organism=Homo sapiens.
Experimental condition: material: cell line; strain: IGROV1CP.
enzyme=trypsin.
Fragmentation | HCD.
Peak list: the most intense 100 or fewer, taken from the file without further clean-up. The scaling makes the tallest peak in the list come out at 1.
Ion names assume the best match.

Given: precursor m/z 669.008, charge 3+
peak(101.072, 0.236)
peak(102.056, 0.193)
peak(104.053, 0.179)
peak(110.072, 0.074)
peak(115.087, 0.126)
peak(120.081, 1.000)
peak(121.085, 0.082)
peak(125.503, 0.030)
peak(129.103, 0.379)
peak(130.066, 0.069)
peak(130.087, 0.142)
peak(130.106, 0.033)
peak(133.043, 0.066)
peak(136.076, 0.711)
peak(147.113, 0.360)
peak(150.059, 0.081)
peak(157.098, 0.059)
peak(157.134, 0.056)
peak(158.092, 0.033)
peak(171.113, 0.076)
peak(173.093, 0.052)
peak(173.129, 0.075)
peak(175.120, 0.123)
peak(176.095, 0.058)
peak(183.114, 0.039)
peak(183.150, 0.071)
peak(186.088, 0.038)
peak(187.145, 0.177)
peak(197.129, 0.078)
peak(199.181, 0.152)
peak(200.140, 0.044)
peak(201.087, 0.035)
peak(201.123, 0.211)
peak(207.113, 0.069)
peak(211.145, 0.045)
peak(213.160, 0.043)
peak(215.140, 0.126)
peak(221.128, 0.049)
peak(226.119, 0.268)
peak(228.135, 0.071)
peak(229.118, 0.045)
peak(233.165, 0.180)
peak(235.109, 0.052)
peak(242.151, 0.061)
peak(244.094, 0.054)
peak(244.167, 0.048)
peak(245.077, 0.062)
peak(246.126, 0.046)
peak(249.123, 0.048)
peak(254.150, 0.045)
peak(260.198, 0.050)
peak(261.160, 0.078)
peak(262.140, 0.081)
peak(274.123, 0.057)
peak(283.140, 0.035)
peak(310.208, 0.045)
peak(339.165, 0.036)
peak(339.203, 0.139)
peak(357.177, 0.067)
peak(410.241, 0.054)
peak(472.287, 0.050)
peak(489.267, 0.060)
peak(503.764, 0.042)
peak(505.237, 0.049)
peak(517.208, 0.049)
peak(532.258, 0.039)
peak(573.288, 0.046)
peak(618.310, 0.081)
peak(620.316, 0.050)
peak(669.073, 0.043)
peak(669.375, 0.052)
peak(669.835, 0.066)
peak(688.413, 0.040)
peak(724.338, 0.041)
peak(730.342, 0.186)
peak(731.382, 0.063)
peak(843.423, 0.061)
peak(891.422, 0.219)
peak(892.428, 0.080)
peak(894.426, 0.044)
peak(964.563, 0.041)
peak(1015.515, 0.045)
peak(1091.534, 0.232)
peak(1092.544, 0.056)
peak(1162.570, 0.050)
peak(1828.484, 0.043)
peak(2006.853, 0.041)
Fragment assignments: immonium Q at 101.072; immonium E at 102.056; immonium F at 120.081; immonium F isotope at 121.085; y1-H2O at 129.103; y1-NH3 at 130.087; y1-H2O isotope at 130.106; immonium C(cam) at 133.043; y1 at 147.113; a2 at 233.165; b2 at 261.160; y2 at 262.140; LEN-H2O internal at 339.165; PQL internal at 339.203; LEN internal at 357.177; PQLA internal at 410.241; y4 at 489.267; b4 at 505.237; C[+57.0215]LEN internal at 517.208; y10-NH3^2 at 573.288; y5 at 618.310; b6 at 730.342; y6 at 731.382; b7 at 843.423; y7 at 891.422; y7 isotope at 892.428; y9 at 1091.534; y9 isotope at 1092.544; y10 at 1162.570
Leading candidate: LFDEPQLASLC[+57.0215]LENIDK 0.99
Mods: carbamidomethylation on C11; Chemical formula: C88H141N21O30S; Share of listed intensity explained: 49%; Cleavages seen: 11 of 16; Species: Homo sapiens; Observed mass: 2004.002 Da